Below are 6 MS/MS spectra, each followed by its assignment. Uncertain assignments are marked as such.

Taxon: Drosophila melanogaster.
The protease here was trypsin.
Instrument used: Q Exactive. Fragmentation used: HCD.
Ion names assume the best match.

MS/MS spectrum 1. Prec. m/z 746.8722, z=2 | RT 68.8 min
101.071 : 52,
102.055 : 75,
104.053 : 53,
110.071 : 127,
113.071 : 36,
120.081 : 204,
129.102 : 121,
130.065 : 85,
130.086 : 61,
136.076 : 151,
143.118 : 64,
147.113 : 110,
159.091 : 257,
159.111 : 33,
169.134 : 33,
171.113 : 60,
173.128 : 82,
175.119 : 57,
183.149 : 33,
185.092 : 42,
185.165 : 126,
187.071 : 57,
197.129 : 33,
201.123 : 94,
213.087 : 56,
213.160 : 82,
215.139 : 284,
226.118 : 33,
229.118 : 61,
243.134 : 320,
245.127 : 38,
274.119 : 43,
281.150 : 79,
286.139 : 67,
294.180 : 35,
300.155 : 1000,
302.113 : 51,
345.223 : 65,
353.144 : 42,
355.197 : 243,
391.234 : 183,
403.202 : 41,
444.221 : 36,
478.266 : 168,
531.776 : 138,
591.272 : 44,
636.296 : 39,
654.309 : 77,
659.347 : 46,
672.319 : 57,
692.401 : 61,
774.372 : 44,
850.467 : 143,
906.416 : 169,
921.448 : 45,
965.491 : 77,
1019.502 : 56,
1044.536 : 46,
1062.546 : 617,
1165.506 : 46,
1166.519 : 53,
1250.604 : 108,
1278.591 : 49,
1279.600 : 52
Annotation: 102.055 (E immonium); 143.118 (a2+); 159.091 (W immonium); 171.113 (b2+); 175.119 (y1+); 286.139 (b3+); 444.221 (y4-H2O+); 591.272 (y5+); 906.416 (y8+); 1019.502 (y9+)
Putative peptide: AVDWISLDEETGR at M+2 - 0.70
Precursor neutral mass: 1491.730 Da (M+2 peak)

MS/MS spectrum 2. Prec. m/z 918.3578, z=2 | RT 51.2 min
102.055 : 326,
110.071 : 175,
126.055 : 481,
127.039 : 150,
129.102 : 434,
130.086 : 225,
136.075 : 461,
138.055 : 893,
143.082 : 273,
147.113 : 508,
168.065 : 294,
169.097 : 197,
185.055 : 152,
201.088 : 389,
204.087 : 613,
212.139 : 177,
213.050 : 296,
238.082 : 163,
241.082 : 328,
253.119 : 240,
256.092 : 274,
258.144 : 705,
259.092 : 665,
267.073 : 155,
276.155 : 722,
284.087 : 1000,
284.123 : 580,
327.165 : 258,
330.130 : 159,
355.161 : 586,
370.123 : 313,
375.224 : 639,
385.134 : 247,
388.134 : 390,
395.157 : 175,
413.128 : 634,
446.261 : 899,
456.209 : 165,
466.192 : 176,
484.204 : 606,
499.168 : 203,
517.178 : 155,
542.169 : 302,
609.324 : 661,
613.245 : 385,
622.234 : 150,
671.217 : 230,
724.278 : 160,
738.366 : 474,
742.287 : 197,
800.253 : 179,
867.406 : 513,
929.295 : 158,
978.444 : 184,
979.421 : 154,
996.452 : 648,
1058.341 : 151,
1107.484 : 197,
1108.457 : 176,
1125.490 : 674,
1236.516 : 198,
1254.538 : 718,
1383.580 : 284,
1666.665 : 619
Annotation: 102.055 (E immonium); 129.102 (y1-H2O+); 130.086 (y1-NH3+); 136.075 (Y immonium); 147.113 (y1+); 169.097 (b2-H3PO4+); 201.088 (int. AE); 241.082 (int. EE-H2O); 258.144 (y2-H2O+); 259.092 (int. EE); 267.073 (b2+); 276.155 (y2+); 284.123 (b3-H3PO4+); 330.130 (int. AEE); 355.161 (b4-H3PO4+); 370.123 (int. EEE-H2O); 375.224 (y3+); 388.134 (int. EEE); 446.261 (y4+); 484.204 (b5-H3PO4+); 517.178 (int. EEEE); 609.324 (y5+); 613.245 (b6-H3PO4+); 738.366 (y6+); 742.287 (b7-H3PO4+); 867.406 (y7+); 978.444 (y8-H2O+); 979.421 (y8-NH3+); 996.452 (y8+); 1107.484 (y9-H2O+); 1108.457 (y9-NH3+); 1125.490 (y9+); 1236.516 (y10-H2O+); 1254.538 (y10+); 1383.580 (y11+)
Putative peptide: VS[+79.9663]DAEEEEEEYAVEK - 0.99
Modifications: phosphorylation on S2; Taxon: Drosophila melanogaster; Precursor neutral mass: 1834.701 Da

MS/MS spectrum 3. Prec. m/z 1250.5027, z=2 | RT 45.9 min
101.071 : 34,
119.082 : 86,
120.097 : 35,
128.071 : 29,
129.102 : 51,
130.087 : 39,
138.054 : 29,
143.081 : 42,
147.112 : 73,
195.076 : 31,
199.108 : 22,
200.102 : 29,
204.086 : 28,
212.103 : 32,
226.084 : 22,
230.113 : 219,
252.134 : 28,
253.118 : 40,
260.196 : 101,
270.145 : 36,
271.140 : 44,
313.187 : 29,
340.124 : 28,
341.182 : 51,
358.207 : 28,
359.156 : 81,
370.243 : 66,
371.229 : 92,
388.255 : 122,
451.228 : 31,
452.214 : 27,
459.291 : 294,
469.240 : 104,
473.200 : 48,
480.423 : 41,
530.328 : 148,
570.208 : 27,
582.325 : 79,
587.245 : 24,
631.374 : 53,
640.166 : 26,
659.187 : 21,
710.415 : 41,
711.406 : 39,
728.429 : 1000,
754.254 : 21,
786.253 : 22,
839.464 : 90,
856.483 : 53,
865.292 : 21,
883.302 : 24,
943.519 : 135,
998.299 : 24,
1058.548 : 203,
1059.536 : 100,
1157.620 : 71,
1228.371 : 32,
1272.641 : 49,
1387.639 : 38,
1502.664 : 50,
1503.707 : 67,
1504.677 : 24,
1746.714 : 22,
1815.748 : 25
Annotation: 101.071 (Q immonium); 129.102 (y1-H2O+); 130.087 (y1-NH3+); 143.081 (int. AA); 147.112 (y1+); 199.108 (int. PT); 200.102 (int. AQ); 212.103 (b2-H2O+); 230.113 (b2+); 252.134 (int. PTA-H2O); 260.196 (y2+); 270.145 (int. PTA); 271.140 (int. AAQ); 313.187 (int. AQL); 341.182 (int. PTAA); 359.156 (b3+); 370.243 (y3-H2O+); 371.229 (y3-NH3+); 388.255 (y3+); 459.291 (y4+); 469.240 (int. PTAAQ); 473.200 (b4+); 530.328 (y5+); 570.208 (b5-NH3+); 582.325 (int. PTAAQL); 587.245 (b5+); 631.374 (y6+); 710.415 (y7-H2O+); 711.406 (y7-NH3+); 728.429 (y7+); 839.464 (y8-NH3+); 856.483 (y8+); 943.519 (y9+); 998.299 (b8+); 1058.548 (y10+); 1157.620 (y11+); 1228.371 (b10+); 1272.641 (y12+)
Putative peptide: TQENNS[+79.9663]DEDDDVDSQPTAAQLK - 0.90
Modifications: phosphorylation on S6; Taxon: Drosophila melanogaster; Precursor neutral mass: 2498.991 Da

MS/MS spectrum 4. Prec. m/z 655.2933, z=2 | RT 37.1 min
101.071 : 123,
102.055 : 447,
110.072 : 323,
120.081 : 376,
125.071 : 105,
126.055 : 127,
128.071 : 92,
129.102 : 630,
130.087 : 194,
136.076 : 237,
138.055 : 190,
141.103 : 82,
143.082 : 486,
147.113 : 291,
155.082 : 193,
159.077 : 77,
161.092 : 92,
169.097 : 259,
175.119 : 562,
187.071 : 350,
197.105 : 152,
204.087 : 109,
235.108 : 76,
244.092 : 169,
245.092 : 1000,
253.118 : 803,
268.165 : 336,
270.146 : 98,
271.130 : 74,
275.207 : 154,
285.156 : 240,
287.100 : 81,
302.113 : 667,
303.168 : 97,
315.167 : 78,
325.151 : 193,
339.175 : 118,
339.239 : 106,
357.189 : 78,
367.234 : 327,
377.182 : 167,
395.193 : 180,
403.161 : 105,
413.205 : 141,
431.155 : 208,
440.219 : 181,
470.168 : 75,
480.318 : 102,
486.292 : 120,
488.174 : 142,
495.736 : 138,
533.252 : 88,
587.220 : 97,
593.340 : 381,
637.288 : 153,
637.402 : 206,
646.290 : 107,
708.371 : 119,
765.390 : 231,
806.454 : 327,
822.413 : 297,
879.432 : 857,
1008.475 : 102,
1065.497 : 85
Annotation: 102.055 (E immonium); 120.081 (F immonium); 129.102 (y1-H2O+); 130.087 (y1-NH3+); 147.113 (y1+); 244.092 (int. GEG); 245.092 (b2+); 275.207 (y2+); 287.100 (int. GGGD); 302.113 (b3+); 403.161 (a4+); 431.155 (b4+); 440.219 (y10++); 470.168 (b5-H2O+); 488.174 (b5+); 495.736 (y11-H2O++); 533.252 (y12++); 593.340 (y6+); 646.290 (p-H2O++); 708.371 (y7+); 765.390 (y8+); 822.413 (y9+); 879.432 (y10+); 1008.475 (y11+); 1065.497 (y12+)
Putative peptide: FN[-17.0265]GEGGGDGGGFKK - 0.75
Precursor neutral mass: 1308.572 Da

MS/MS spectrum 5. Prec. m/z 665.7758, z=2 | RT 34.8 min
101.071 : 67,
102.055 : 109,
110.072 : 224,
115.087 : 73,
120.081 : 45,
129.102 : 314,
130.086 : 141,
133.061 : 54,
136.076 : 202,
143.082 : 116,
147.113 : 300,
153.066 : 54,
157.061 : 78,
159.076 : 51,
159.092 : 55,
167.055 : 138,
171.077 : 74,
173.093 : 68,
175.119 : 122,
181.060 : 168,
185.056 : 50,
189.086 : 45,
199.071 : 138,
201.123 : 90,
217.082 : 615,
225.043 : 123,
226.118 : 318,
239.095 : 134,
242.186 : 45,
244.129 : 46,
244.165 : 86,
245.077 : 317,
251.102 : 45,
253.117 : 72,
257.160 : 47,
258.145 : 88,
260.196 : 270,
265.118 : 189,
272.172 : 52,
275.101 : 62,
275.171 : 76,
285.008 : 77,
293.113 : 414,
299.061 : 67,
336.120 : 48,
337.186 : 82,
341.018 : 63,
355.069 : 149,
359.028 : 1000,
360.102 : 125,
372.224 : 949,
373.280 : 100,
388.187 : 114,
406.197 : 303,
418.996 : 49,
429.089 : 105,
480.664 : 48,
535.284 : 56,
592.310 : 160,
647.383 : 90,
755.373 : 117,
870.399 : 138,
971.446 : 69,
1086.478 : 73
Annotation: 101.071 (Q immonium); 102.055 (E immonium); 129.102 (y1-H2O+); 130.086 (y1-NH3+); 136.076 (Y immonium); 147.113 (y1+); 217.082 (a2+); 245.077 (b2+); 257.160 (y2-H2O+); 258.145 (y2-NH3+); 275.171 (y2+); 336.120 (int. N[+0.9840]YG); 360.102 (b3+); 372.224 (y3+); 535.284 (y4+); 592.310 (y5+); 755.373 (y6+); 870.399 (y7+); 971.446 (y8+); 1086.478 (y9+)
Putative peptide: DEDTN[+0.9840]YGYPQK - 0.99
Modifications: deamidation on N5; Taxon: Drosophila melanogaster; Precursor neutral mass: 1329.537 Da

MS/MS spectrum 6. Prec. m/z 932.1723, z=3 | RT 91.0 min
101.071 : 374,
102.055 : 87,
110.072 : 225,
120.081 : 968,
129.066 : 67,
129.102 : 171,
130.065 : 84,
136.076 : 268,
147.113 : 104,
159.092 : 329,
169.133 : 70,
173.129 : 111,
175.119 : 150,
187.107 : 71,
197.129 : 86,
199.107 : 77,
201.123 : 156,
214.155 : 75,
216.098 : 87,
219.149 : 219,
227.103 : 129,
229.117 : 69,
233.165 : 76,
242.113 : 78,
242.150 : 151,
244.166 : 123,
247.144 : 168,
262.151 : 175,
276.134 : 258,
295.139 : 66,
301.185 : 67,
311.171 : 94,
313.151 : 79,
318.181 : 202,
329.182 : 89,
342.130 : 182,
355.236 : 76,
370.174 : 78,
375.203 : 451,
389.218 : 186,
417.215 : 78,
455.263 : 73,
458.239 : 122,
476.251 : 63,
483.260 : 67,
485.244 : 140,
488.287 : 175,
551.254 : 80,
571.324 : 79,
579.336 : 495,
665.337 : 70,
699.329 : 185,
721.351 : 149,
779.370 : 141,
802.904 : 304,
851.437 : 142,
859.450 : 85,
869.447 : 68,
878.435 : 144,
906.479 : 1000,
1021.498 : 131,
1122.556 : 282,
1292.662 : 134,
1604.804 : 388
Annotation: 101.071 (Q immonium); 102.055 (E immonium); 110.072 (H immonium); 120.081 (F immonium); 129.066 (int. AG); 173.129 (int. LS-CO); 175.119 (y1+); 199.107 (int. PT); 201.123 (int. LS); 214.155 (int. QL-CO); 216.098 (int. SAG); 219.149 (a2+); 227.103 (int. EP); 242.113 (int. PGS); 242.150 (int. QL); 247.144 (b2+); 276.134 (int. FQ); 313.151 (int. PGSA); 318.181 (int. GLF); 329.182 (int. LSAG); 355.236 (int. QLL); 370.174 (int. PGSAG); 375.203 (b3+); 389.218 (int. FQL); 488.287 (b4+); 579.336 (y5+); 802.904 (y16++); 859.450 (y17++); 906.479 (y8+); 1021.498 (y9+); 1122.556 (y10+); 1292.662 (y12+); 1604.804 (y16+)
Putative peptide: VFQLLSAGLFLPGSAGITDPTEPGHIR at M+1 - 0.90
Modifications: none; Taxon: Drosophila melanogaster; Precursor neutral mass: 2793.495 Da (M+1 peak)